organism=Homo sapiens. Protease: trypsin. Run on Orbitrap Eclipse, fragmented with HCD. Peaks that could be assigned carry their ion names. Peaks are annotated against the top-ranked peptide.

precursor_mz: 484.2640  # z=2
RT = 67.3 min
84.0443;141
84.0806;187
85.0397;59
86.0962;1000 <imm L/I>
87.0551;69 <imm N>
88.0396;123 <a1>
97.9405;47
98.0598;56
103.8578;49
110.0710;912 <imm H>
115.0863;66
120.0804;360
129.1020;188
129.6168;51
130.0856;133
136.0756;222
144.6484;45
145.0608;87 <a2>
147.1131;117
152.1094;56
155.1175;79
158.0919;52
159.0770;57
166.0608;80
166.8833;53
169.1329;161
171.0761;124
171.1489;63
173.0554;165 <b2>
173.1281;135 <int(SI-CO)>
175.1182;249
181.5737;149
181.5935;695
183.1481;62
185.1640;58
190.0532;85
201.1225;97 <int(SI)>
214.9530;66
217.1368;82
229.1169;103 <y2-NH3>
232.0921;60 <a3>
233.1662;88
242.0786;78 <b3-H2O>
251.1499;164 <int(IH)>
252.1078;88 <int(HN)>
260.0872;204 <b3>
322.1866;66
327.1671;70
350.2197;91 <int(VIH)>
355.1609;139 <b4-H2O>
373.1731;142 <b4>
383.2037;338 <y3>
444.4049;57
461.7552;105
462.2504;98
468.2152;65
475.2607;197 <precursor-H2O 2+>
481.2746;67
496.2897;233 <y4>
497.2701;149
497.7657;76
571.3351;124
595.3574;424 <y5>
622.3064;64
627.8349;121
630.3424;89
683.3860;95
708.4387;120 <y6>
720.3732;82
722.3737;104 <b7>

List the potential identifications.
DGSIVIHNL, 99%

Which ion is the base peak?
The m/z 86.0962 peak is imm L/I, meaning the immonium ion of leucine or isoleucine.